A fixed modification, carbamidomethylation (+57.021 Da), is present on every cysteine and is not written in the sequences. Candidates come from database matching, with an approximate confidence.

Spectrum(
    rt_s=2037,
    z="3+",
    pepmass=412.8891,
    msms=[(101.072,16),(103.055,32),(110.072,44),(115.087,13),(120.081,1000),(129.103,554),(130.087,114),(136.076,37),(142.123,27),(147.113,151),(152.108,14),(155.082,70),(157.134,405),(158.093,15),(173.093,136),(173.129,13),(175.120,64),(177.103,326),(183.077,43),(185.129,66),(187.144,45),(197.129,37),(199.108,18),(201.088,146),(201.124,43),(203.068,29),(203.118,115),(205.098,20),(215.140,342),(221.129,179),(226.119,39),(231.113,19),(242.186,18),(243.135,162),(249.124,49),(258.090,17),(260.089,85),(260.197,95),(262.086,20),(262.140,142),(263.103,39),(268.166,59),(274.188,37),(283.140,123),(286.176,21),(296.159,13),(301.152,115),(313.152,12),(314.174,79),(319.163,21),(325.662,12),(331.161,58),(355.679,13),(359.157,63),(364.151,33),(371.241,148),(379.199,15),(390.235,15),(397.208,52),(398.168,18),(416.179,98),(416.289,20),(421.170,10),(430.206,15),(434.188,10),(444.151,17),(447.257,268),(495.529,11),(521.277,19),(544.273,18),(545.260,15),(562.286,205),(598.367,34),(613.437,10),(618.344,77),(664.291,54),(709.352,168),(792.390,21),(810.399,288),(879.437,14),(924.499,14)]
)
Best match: IEAITFDGKDK
Conf.: 99%
Lower-ranked matches: -
Mods: none | Formula: C55H89N13O19 | Theoretical neutral mass: 1235.6398 Da | Error: +4.6 ppm | Explained intensity: 69% | Cleavages seen: 9 of 10 | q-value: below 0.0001 | Protein: OmpA-like domain-containing protein (HMPREF9195_00885, A0AA87NSX2)
Annotation: 147.113 y1 | 262.140 y2 | 390.235 y3 | 447.257 y4 | 562.286 y5 | 709.352 y6 | 810.399 y7 | 243.135 b2 | 314.174 b3 | 129.103 y1-H2O | 130.087 y1-NH3 | 544.273 y5-H2O | 545.260 y5-NH3 | 792.390 y7-H2O | 296.159 b3-H2O | 215.140 a2 | 286.176 a3 | 157.134 int. AI-CO | 173.093 int. EA-CO | 183.077 int. EA-H2O | 185.129 int. AI | 201.088 int. EA | 221.129 int. TF-CO | 231.113 int. TF-H2O | 249.124 int. TF | 263.103 int. FD | 301.152 int. DGK | 364.151 int. TFD | 416.179 int. DGKD | 421.170 int. TFDG | 120.081 imm F

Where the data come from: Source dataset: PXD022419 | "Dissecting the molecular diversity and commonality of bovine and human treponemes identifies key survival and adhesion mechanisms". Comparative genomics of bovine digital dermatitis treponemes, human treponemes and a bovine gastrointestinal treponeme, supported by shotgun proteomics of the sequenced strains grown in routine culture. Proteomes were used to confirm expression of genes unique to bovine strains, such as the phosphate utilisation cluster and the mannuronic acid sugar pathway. Conditions of this sample: material: cell pellet. Proteolysis was carried out with trypsin. Run on Q Exactive.